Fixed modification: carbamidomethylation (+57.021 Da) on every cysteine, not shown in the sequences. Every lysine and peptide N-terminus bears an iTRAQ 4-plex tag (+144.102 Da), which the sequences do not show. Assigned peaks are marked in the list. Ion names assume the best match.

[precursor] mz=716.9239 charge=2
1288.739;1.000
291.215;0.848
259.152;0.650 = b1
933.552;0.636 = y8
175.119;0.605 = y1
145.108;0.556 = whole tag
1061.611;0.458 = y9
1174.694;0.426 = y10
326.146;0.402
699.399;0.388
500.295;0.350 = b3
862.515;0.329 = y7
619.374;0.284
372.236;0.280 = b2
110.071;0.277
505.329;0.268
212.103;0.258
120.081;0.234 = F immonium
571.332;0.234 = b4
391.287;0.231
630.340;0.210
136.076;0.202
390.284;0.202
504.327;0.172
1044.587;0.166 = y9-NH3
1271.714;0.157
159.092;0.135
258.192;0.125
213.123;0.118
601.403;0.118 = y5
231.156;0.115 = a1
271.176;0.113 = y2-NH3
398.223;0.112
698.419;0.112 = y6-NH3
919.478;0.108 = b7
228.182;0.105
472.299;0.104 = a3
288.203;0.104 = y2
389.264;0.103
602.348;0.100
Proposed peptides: {"NLQAFNSLILR": 0.99}
Intensity explained: 50%
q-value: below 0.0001
Source protein: Dynein, axonemal, heavy chain 10 (Dnah10, D3YYQ8)
Position in protein: 999-1009
Protein's organism: Mus musculus
Neutral mass: 1431.833 Da

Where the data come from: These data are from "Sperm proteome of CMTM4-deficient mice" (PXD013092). Sample from Mus musculus. Experimental condition: material: sperm; itraq mix: Cmtm4 knockout and wild type. For digestion, trypsin was used. The peptides were measured on Q Exactive.